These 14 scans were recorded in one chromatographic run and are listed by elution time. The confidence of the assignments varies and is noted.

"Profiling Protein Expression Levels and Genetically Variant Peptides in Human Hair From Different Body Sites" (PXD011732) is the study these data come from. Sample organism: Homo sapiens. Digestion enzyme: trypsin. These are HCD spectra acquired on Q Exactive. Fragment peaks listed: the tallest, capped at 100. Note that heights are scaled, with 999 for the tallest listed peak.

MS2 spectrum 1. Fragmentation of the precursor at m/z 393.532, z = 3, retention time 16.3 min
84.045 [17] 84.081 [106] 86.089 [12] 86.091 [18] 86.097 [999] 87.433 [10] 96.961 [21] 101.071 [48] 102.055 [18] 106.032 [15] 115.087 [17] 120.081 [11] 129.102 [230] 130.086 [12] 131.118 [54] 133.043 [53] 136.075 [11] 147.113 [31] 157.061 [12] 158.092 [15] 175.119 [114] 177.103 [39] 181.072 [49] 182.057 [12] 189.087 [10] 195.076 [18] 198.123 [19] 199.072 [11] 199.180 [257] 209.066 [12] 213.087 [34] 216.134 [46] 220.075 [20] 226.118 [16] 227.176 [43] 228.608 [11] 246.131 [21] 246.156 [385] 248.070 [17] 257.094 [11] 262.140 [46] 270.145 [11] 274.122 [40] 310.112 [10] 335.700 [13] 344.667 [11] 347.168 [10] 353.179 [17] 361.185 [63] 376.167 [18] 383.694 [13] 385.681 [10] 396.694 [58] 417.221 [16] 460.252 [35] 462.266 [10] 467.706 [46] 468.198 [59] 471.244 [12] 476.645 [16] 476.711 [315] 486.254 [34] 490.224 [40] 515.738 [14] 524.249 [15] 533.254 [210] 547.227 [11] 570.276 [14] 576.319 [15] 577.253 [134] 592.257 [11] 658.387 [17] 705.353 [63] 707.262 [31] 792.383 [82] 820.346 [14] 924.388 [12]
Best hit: ILC[Carbamidomethyl]SKSEN[Deamidated]AR
Certainty: very strong
Explained intensity: 75%
Fragment ions:
ion	m/z
Imm-E-H2O	84.045
Imm-K-NH3	84.081
Imm-L/I	86.097
Imm-E	102.055
Imm-C(cam)	133.043
y1-NH3	158.092
y1	175.119
int(SK-H2O)	198.123
a2	199.180
int(SK)	216.134
int(C[Carbamidomethyl]S-CO)	220.075
b2	227.176
y2	246.156
int(C[Carbamidomethyl]S)	248.070
int(LC[Carbamidomethyl])	274.122
y6-NH3 2+	344.667
y6 2+	353.179
y3	361.185
int(C[Carbamidomethyl]SK)	376.167
y7 2+	396.694
y8-H2O 2+	467.706
y8-NH3 2+	468.198
y8 2+	476.711
y4	490.224
y9-H2O 2+	524.249
y9 2+	533.254
y5	577.253
y6	705.353
y7	792.383

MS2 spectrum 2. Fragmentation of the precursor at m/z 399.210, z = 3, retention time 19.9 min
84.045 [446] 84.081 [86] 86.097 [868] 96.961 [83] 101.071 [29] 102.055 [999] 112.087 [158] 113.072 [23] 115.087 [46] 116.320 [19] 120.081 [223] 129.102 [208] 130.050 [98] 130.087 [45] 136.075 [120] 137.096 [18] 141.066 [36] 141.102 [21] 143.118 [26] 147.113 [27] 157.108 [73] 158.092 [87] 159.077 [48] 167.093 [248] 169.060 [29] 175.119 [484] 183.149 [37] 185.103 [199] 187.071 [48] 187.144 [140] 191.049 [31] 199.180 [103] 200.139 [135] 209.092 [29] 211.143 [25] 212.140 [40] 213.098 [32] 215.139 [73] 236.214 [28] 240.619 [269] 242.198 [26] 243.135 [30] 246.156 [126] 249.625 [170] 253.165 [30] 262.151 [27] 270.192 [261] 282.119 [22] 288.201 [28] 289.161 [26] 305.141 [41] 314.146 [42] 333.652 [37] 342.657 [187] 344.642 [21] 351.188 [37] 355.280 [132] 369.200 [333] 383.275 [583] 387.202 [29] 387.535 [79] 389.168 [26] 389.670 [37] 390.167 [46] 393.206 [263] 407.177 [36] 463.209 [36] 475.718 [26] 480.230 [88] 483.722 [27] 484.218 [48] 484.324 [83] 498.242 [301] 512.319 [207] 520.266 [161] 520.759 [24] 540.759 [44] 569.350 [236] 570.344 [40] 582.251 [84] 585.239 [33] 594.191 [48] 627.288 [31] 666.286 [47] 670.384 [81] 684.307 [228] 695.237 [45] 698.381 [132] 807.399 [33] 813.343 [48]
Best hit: RLLEGEEH[Carbamidomethyl]R
Certainty: strong
Explained intensity: 70%
Fragment ions:
ion	m/z
Imm-E-H2O	84.045
Imm-L/I	86.097
Imm-E	102.055
Imm-R-NH3	112.087
y1-H2O	157.108
y1-NH3	158.092
int(EG-CO)	159.077
int(EG-H2O)	169.060
y1	175.119
y2 2+	185.103
int(EG)	187.071
int(LE-CO)	215.139
y3-H2O 2+	240.619
a2	242.198
int(LE)	243.135
y3 2+	249.625
b2-NH3	253.165
b2	270.192
y4-H2O 2+	305.141
y4 2+	314.146
y5-H2O 2+	333.652
y5 2+	342.657
y2-H2O	351.188
a3	355.280
y2	369.200
b3	383.275
parent-H2O 3+	393.206
y6 2+	407.177
y3-H2O	480.230
a4	484.324
y3	498.242
b4	512.319
y8 2+	520.266
y4	627.288
a6	670.384
y5	684.307
b6	698.381
y6	813.343

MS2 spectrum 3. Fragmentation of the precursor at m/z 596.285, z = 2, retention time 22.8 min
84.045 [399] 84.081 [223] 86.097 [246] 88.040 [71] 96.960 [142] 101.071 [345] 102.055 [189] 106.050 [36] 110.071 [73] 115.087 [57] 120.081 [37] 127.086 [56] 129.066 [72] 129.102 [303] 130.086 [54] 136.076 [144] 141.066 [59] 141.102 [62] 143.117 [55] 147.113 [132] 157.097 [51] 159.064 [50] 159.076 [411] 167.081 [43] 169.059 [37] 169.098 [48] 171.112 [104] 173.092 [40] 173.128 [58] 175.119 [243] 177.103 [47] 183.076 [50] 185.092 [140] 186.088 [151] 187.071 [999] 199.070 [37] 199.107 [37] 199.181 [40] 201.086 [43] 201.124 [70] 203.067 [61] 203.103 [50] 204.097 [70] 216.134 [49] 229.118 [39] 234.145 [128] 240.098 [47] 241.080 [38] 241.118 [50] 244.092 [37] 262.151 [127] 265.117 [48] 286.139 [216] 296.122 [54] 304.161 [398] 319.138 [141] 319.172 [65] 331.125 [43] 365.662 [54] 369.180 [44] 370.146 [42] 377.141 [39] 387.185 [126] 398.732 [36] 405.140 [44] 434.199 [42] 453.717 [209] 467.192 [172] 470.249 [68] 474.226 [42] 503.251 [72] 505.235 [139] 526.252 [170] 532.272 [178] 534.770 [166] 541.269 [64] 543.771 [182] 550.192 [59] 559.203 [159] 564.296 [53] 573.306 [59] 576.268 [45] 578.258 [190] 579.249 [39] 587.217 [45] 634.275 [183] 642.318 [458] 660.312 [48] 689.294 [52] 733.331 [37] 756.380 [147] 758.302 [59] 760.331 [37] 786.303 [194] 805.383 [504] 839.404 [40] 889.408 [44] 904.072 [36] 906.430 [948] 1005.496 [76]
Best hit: DAVTYTEH[Carbamidomethyl]AK
Certainty: weak
Competing matches: DAVTYTE[Carbamidomethyl]HAK (very weak)
Positional isomers that this scan does not fully resolve.
Fragment ions (first sequence):
ion	m/z
Imm-E-H2O	84.045
Imm-K-NH3	84.081
a1	88.040
Imm-E	102.055
Imm-H	110.071
y1-H2O	129.102
y1-NH3	130.086
Imm-Y	136.076
y1	147.113
a2	159.076
b2-H2O	169.059
b2	187.071
y2-NH3	201.124
b3	286.139
b4-H2O	369.180
b4	387.185
y7 2+	453.717
y8 2+	503.251
y4	541.269
y5	642.318
y6	805.383
y7-NH3	889.408
y7	906.430
y8	1005.496

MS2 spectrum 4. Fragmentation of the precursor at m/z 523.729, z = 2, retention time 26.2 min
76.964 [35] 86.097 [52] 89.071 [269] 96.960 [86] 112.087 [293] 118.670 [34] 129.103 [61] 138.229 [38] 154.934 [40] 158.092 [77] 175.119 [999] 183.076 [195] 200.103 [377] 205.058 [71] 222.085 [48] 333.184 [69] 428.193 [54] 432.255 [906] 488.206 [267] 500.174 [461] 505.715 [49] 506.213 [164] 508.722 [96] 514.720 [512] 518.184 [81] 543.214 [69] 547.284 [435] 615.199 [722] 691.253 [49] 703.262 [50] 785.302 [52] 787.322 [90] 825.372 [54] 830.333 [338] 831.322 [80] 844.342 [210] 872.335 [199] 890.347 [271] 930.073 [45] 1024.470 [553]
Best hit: AQYDDVASR plus a sodium ion in place of a proton (+21.982 Da), site not determined
Certainty: strong
From protein: Keratin, type II cuticular Hb5 (KRT85, P78386); Residues: 297-305; Taxon: Homo sapiens
Fragment ions:
ion	m/z
Imm-R-NH3	112.087
y1-NH3	158.092
y1	175.119
b2-NH3	183.076
b2	200.103
y3	333.184
y4	432.255
y8 2+	488.206
b4	500.174
parent-H2O 2+	514.720
y5	547.284
b5	615.199
b7	785.302
y7-NH3	830.333
a8	844.342
b8	872.335

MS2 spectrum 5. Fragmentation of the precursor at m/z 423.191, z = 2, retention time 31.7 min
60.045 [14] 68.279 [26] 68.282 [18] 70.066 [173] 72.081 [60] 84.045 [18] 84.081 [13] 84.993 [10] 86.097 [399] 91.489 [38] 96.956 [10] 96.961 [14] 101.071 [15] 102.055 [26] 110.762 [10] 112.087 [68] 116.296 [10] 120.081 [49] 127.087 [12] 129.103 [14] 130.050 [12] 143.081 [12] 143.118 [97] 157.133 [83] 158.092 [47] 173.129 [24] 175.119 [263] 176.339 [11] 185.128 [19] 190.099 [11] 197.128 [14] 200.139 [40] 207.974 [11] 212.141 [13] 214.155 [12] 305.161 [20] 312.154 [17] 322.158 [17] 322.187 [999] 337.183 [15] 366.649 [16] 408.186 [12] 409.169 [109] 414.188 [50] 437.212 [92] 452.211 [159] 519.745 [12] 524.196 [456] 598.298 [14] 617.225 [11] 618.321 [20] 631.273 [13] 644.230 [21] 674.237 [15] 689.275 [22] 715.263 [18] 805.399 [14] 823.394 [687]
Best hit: LASDDFR and a sodium ion in place of a proton (+21.982 Da), position not fixed by the fragments
Certainty: strong
Fragment ions:
ion	m/z
Imm-S	60.045
Imm-L/I	86.097
Imm-R-NH3	112.087
Imm-F	120.081
a2	157.133
y1-NH3	158.092
y1	175.119
b2	185.128
y2-NH3	305.161
y2	322.187
y6 2+	366.649
b4	409.169
parent-H2O 2+	414.188
y3	437.212
b5	524.196
y5-NH3	644.230
y6-NH3	715.263

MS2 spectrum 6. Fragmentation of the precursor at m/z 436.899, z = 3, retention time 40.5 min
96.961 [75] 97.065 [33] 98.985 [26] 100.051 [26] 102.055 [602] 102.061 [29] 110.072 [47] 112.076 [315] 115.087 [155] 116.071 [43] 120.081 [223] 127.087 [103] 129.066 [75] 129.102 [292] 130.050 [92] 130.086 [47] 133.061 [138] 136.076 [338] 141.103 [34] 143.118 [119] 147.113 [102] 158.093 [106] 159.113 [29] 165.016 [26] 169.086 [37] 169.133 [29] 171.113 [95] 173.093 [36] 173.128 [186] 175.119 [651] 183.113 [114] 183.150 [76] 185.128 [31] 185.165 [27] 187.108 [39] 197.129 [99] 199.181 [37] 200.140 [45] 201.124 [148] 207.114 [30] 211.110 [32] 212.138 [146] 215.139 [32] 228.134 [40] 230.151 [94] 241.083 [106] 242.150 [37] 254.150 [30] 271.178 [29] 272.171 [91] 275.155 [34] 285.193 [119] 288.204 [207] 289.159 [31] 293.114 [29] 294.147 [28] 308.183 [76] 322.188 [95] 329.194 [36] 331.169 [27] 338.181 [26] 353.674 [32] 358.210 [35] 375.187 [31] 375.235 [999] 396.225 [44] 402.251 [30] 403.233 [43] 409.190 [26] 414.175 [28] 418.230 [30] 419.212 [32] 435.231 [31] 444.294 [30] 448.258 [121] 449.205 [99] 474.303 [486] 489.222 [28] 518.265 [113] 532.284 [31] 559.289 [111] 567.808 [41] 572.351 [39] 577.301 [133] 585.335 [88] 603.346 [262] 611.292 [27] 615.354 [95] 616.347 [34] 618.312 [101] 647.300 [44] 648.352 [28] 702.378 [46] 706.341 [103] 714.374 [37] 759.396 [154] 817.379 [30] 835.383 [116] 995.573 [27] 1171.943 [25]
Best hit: KK[Formyl]YEEEVSLR
Certainty: strong
Explained intensity: 53%
Fragment ions:
ion	m/z
Imm-E	102.055
Imm-Y	136.076
y1-NH3	158.093
int(VS-CO)	159.113
int(SL-CO)	173.128
y1	175.119
int(SL-H2O)	183.113
int(VS)	187.108
int(SL)	201.124
y2-NH3	271.178
b2	285.193
y2	288.204
int(YE)	293.114
b5 2+	353.674
y3-NH3	358.210
y3	375.235
b6-H2O 2+	409.190
b3	448.258
int(K[Formyl]YE)	449.205
y4	474.303
b4-H2O	559.289
b4	577.301
y5-H2O	585.335
y5	603.346
b5	706.341
y6-H2O	714.374
b6-H2O	817.379
b6	835.383

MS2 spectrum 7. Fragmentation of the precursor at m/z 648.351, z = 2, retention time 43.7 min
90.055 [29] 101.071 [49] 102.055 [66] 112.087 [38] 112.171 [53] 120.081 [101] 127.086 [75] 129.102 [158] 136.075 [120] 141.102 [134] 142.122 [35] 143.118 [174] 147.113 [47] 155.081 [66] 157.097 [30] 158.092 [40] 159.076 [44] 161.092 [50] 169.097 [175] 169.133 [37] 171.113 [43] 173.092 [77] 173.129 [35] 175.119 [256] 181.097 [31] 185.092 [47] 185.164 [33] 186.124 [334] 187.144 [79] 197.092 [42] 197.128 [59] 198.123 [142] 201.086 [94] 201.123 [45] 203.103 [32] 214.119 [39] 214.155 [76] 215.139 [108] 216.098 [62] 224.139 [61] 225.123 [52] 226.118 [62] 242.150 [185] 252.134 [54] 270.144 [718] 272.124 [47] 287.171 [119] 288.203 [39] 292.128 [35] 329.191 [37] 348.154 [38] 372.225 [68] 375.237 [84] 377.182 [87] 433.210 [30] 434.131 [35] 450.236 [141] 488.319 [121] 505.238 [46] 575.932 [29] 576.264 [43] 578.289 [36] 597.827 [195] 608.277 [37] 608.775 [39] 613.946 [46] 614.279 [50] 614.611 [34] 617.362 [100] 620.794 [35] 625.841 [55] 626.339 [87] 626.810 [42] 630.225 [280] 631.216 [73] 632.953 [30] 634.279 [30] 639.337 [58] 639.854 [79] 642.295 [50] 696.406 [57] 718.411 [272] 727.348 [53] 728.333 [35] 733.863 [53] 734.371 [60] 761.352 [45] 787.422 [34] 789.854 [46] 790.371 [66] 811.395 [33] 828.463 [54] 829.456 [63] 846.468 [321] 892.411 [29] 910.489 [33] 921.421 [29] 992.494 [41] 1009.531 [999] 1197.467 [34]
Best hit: TK[Carbamidomethyl]YQTELSLR
Certainty: weak
Competing matches: [Carbamidomethyl]-TKYQTELSLR (very weak)
Positional isomers that this scan does not fully resolve.
Fragment ions (first sequence):
ion	m/z
Imm-Q	101.071
Imm-E	102.055
Imm-R-NH3	112.087
Imm-Y	136.075
y1-NH3	158.092
int(LS-CO)	173.129
y1	175.119
int(LS)	201.123
b2-NH3	270.144
b2	287.171
y2	288.203
int(YQ)	292.128
y3	375.237
b3-NH3	433.210
b3	450.236
y4	488.319
b4	578.289
y9 2+	597.827
y5	617.362
y6	718.411
b6-H2O	790.371
y7-H2O	828.463
y7	846.468
y8	1009.531

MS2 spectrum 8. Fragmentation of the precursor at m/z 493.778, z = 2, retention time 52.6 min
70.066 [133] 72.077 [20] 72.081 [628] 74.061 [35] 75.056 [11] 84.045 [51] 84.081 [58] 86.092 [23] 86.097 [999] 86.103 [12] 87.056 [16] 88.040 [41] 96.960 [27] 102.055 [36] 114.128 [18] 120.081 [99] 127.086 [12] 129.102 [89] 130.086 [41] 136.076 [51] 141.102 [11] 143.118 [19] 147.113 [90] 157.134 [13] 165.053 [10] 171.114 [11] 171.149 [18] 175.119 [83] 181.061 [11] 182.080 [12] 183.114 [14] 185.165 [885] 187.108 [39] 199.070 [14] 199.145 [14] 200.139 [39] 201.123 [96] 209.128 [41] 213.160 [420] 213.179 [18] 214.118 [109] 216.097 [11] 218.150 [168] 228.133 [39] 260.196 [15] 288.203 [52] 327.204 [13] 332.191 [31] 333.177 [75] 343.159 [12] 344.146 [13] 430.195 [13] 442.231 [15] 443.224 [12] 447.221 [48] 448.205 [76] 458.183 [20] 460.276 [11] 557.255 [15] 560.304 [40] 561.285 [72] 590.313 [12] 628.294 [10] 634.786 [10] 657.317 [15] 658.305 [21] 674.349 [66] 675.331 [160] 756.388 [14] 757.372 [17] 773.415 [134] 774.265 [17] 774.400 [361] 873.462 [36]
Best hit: LVVNIDN[Deamidated]AK
Certainty: strong
Explained intensity: 78%; From protein: Keratin, type I cuticular Ha4 (KRT34, O76011); Residues: 127-135; Taxon: Homo sapiens
Fragment ions:
ion	m/z
Imm-V	72.081
Imm-K-NH3	84.081
Imm-L/I	86.097
Imm-N	87.056
Imm-D	88.040
y1-H2O	129.102
y1-NH3	130.086
y1	147.113
int(VV-CO)	171.149
a2	185.165
int(VV)	199.145
y2-H2O	200.139
y2-NH3	201.123
b2	213.160
int(VN)	214.118
y2	218.150
int(NI)	228.133
int(VNI)	327.204
y3	333.177
int(NID)	343.159
int(IDN[Deamidated])	344.146
y4-H2O	430.195
int(VNID)	442.231
y4	448.205
y5	561.285
y6-H2O	657.317
y6-NH3	658.305
y6	675.331
y7-H2O	756.388
y7-NH3	757.372
y7	774.400
y8	873.462

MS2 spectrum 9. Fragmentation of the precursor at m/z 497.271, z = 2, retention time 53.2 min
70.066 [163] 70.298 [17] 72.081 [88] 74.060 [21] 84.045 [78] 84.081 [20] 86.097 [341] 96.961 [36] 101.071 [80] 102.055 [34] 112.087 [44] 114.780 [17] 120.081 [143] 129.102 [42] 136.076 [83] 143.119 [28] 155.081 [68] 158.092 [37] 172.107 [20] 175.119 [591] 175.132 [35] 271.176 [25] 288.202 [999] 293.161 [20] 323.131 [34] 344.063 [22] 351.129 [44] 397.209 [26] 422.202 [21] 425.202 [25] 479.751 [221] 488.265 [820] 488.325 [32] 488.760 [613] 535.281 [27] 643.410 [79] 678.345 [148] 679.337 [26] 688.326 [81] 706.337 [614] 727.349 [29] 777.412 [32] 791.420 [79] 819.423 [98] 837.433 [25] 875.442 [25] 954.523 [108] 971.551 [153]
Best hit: none found

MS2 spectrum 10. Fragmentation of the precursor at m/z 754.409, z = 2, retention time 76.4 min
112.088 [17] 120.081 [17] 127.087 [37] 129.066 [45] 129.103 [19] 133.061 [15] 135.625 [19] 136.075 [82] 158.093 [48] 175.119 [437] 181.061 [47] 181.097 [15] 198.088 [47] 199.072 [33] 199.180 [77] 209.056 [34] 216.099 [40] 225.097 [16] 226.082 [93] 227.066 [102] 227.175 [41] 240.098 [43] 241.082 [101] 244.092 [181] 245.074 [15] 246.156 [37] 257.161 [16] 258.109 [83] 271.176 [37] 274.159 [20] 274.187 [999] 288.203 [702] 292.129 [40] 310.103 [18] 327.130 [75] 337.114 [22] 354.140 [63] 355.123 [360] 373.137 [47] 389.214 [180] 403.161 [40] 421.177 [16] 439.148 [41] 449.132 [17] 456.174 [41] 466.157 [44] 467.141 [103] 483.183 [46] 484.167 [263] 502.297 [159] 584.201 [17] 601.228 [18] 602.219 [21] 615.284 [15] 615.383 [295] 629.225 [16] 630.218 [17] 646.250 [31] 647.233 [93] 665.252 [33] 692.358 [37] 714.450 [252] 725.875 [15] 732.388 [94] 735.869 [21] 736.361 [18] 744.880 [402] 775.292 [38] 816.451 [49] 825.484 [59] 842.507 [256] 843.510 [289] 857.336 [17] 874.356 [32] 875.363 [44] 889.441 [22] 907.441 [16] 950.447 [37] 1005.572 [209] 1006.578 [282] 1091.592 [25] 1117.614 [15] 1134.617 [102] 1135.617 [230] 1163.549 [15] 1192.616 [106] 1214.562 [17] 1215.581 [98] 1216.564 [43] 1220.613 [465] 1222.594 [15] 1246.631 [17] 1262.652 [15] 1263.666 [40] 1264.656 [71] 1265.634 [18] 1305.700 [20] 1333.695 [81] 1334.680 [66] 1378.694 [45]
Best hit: LITNVESQLAEIR + a sodium ion in place of a proton (+21.982 Da) (site open)
Certainty: weak
Fragment ions:
ion	m/z
Imm-R-NH3	112.088
y1-NH3	158.093
y1	175.119
a2	199.180
b2	227.175
y2-NH3	271.176
y2	288.203
b6	692.358
y7	816.451
b8-H2O	889.441
b8	907.441
y8-NH3	950.447
a11	1192.616
b11	1220.613
a12	1305.700
b12	1333.695

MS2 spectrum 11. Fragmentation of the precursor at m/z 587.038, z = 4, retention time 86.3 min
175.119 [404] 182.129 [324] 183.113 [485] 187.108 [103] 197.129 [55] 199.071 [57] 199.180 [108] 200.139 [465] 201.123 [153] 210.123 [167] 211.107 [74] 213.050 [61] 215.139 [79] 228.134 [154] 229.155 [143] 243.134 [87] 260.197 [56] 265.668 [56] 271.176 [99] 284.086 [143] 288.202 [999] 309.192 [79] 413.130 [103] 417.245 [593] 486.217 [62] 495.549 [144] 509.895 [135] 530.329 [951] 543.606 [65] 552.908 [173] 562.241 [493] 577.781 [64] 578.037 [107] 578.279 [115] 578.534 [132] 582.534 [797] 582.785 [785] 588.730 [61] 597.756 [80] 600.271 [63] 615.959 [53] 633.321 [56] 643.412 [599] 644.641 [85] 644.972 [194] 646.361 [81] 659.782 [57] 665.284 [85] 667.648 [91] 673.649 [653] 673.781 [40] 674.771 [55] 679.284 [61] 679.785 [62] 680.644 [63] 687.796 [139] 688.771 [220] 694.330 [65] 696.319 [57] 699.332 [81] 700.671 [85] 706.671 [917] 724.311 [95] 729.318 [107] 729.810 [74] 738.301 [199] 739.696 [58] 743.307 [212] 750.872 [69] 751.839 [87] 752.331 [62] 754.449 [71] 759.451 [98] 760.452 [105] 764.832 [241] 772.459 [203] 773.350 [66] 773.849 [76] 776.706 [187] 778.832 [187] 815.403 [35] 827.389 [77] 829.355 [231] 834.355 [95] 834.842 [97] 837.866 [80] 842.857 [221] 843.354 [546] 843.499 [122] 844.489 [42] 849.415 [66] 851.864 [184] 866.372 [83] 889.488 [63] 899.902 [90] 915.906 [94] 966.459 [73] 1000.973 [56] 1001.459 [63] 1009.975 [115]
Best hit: unassigned

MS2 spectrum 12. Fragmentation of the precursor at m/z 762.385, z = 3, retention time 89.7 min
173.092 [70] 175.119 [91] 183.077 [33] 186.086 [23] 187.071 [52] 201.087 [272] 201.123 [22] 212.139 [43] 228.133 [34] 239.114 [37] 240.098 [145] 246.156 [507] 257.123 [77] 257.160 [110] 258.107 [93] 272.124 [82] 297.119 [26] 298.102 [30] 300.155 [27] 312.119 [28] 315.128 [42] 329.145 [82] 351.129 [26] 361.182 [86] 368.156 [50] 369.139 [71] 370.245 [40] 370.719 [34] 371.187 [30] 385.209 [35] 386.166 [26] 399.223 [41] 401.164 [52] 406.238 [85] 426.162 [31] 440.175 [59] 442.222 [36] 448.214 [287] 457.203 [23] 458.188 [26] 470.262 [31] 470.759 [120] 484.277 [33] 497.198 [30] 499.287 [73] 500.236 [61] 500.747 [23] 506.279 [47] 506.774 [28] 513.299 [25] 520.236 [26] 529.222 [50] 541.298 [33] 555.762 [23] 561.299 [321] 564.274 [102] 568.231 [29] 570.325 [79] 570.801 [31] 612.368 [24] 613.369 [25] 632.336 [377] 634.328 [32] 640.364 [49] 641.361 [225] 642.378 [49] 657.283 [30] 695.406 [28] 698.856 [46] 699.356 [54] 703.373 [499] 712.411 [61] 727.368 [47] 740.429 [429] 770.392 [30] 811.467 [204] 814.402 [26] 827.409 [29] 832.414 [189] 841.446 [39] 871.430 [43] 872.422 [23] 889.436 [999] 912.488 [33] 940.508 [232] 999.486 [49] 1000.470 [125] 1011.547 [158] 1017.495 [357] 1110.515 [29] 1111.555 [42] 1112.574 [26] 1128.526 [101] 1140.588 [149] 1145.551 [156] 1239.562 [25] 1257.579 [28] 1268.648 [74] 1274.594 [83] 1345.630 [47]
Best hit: AK[Carbamidomethyl]LEAAVAEAEQQGEAALSDAR
Certainty: weak
Competing matches: [Carbamidomethyl]-AKLEAAVAEAEQQGEAALSDAR (very weak)
Positional isomers that this scan does not fully resolve.
Fragment ions (first sequence):
ion	m/z
int(EA-CO)	173.092
y1	175.119
int(EA-H2O)	183.077
int(QG)	186.086
int(GE)	187.071
int(EA)	201.087
int(LS)	201.123
int(EQ-H2O)	240.098
y2	246.156
int(QQ)	257.123
b2	257.160
int(EQ)	258.107
int(EAA)	272.124
int(QGE-H2O)	297.119
int(VAE)	300.155
int(QGE)	315.128
int(AEQ)	329.145
y3	361.182
int(EQQ-H2O)	368.156
b3	370.245
b7 2+	370.719
int(LEAA)	385.209
int(EQQ)	386.166
int(AEAE)	401.164
b8 2+	406.238
y4	448.214
int(AEQQ)	457.203
int(EAEQ)	458.188
b9 2+	470.759
b4	499.287
b10 2+	506.279
y5	561.299
y11-H2O 2+	564.274
b5	570.325
b11 2+	570.801
a6	613.369
y6	632.336
b6	641.361
b13 2+	698.856
b13 2+ isotope	699.356
y7	703.373
b14 2+	727.368
b7	740.429
b8	811.467
y8-H2O	814.402
b16 2+	827.409
y8	832.414
y9-H2O	871.430
y9	889.436
b9	940.508
y10-H2O	999.486
y10-NH3	1000.470
b10	1011.547
y10	1017.495
y11-NH3	1128.526
b11	1140.588
y11	1145.551
y12-NH3	1257.579
b12	1268.648
y12	1274.594
y13	1345.630

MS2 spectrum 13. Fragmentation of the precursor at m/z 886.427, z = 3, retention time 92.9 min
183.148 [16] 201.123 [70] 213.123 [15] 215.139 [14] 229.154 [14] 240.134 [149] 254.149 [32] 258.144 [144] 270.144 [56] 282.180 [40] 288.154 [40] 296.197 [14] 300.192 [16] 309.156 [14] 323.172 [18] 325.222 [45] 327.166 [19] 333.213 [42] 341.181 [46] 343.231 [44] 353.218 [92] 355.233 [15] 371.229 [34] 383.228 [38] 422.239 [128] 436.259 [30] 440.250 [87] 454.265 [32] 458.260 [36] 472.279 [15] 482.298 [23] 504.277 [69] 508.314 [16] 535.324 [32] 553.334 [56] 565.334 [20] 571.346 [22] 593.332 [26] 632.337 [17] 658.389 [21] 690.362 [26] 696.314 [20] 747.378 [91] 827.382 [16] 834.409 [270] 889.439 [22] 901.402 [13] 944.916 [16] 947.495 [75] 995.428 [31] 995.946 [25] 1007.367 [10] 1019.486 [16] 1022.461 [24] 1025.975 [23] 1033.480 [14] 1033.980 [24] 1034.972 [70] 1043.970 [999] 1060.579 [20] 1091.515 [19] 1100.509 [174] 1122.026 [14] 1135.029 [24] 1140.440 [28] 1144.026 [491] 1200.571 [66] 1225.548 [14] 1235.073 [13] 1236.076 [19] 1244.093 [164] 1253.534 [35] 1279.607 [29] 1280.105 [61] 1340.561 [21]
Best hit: VASISLPTSC[Trioxidation]ASAGTQC[Carbamidomethyl]LISGWGNTK
Certainty: very weak
Fragment ions:
ion	m/z
int(SI)	201.123
b3-H2O	240.134
b3	258.144
int(SIS-H2O)	270.144
int(SIS)	288.154
b4-H2O	353.218
b4	371.229
b5-H2O	440.250
b5	458.260
b6-H2O	553.334
b6	571.346
y17 2+	901.402
y18 2+	944.916
y19 2+	995.428
y20-H2O 2+	1034.972
y20 2+	1043.970
y21-H2O 2+	1091.515
y21 2+	1100.509
y22-H2O 2+	1135.029
y22 2+	1144.026
y23 2+	1200.571
y24-H2O 2+	1235.073
y24 2+	1244.093
y25 2+	1279.607
y25 2+ isotope	1280.105

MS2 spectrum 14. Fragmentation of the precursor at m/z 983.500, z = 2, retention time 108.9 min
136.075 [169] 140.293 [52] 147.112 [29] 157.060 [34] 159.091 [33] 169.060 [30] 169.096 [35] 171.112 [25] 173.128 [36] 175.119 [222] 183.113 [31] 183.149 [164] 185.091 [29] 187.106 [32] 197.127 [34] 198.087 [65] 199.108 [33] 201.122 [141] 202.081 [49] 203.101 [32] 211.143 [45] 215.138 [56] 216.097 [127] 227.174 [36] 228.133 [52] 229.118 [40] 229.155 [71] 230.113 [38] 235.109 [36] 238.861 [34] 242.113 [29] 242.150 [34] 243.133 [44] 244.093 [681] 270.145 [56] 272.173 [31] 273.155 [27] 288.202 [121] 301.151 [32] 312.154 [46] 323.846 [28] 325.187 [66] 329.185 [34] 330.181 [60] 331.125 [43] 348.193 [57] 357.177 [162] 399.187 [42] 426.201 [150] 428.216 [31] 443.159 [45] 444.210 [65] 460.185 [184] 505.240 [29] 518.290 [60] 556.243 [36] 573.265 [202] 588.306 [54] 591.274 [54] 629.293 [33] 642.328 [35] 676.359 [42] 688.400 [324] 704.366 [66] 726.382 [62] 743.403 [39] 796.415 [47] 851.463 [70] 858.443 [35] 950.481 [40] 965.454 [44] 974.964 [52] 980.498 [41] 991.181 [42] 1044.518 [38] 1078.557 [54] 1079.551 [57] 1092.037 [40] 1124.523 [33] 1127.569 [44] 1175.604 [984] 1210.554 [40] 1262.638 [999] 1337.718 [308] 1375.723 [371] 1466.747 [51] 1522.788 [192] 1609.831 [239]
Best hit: N[Deamidated]QISFISPGAFN[Deamidated]GLTELR
Certainty: moderate
Competing matches: NQ[Deamidated]ISFISPGAFN[Deamidated]GLTELR (very weak)
Positional isomers that this scan does not fully resolve.
From protein: Leucine-rich repeat-containing protein 15 (LRRC15, Q8TF66); Residues: 327-344; Taxon: Homo sapiens
Fragment ions (first sequence):
ion	m/z
int(GL)	171.112
int(IS-CO)	173.128
y1	175.119
int(IS-H2O)	183.113
int(SP)	185.091
int(LT-H2O)	197.127
int(IS)	201.122
int(LT)	215.138
a2	216.097
int(SF)	235.109
int(SPG)	242.113
int(QI)	242.150
int(EL)	243.133
b2	244.093
y2	288.202
a3	329.185
int(ISF-H2O)	330.181
int(ISF)	348.193
b3	357.177
b4-H2O	426.201
b4	444.210
y4	518.290
b5-H2O	573.265
y11 2+	588.306
b5	591.274
y6	688.400
b6	704.366
y15-H2O 2+	796.415
y8	950.481
y10	1078.557
y10 isotope	1079.551
y11	1175.604
y12	1262.638
y13	1375.723
y14	1522.788
y15	1609.831